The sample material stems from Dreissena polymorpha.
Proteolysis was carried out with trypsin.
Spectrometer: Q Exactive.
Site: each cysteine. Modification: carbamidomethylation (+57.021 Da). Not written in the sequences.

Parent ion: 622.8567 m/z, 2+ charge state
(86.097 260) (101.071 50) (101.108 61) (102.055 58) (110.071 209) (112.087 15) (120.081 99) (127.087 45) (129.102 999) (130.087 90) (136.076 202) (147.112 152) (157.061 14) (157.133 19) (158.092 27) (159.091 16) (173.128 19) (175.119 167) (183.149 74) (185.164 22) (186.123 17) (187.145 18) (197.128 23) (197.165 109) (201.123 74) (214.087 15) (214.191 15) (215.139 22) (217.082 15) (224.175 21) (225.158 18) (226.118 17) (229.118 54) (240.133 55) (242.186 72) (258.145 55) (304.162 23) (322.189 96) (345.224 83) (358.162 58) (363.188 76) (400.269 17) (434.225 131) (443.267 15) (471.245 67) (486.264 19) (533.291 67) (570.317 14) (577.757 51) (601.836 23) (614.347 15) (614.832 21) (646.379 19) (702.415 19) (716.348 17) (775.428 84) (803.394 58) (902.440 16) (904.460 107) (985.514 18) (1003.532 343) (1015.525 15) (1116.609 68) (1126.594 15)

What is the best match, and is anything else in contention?
  KIVEEIVASEK [confident, 99%]

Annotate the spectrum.
* 86.10 = imm. L/I
* 101.11 = a1
* 102.06 = imm. E
* 129.10 = y1-H2O
* 130.09 = y1-NH3
* 147.11 = y1
* 214.19 = a2
* 224.18 = b2-H2O
* 225.16 = b2-NH3
* 242.19 = b2
* 258.15 = y2-H2O
* 358.16 = int VEE
* 363.19 = y3
* 434.23 = y4
* 471.25 = int IVEE
* 533.29 = y5
* 614.35 = precursor-NH3^2+
* 646.38 = y6
* 775.43 = y7
* 904.46 = y8
* 985.51 = y9-H2O
* 1003.53 = y9
* 1116.61 = y10

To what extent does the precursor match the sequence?
We calculate m/z 622.8585, so the error is -2.8 ppm.

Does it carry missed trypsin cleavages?
No cut occurred after K1, so the count is 1.

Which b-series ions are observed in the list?
b2.